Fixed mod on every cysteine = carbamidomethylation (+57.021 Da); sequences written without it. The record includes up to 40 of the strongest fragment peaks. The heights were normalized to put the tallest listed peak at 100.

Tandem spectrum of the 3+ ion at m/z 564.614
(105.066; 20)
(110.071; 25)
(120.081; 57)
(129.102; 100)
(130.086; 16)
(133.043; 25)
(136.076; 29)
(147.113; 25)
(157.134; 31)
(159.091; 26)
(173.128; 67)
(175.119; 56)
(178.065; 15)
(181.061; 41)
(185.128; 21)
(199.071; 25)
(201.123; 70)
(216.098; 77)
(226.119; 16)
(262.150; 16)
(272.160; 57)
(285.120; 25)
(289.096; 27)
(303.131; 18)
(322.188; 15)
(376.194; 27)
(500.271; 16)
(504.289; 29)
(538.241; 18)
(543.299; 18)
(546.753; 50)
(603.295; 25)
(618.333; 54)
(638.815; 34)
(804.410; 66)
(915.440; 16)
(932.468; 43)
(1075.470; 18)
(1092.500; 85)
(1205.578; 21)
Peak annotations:
  175.12 y1 +R
  262.15 y2 +S
  376.19 y3 +N
  504.29 y4 +K
  618.33 y5 +N
  804.41 y6 +W
  932.47 y7 +Q
  1092.50 y8 +C
  546.75 y8^2
  1205.58 y9 +I
  603.30 y9^2
  638.82 y10^2 +A
  216.10 b2 +SQ
  303.13 b3 +S
  915.44 y7-NH3
  1075.47 y8-NH3
  538.24 y8-NH3^2
  199.07 b2-NH3
  285.12 b3-H2O
  157.13 internal LA-CO
  173.13 internal SL-CO
  185.13 internal LA
  201.12 internal SL
  272.16 internal SLA
  289.10 internal CQ
  133.04 C(cam) immonium
  159.09 W immonium
Sequence: SQSLAICQWNKNSR
Estimated probability: 0.99
Monoisotopic mass: 1690.8209 Da
Share of listed intensity explained: 72%
Cleavages seen: 12 of 13
Measured neutral mass: 1690.820 Da

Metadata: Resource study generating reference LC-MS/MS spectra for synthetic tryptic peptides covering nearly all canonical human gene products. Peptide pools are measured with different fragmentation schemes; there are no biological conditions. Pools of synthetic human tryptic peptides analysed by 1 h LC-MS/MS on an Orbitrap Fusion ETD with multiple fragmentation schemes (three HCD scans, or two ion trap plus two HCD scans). Sample details: run type: standard. Tandem mass spectra were obtained by HCD. These are synthetic peptides, not a digest.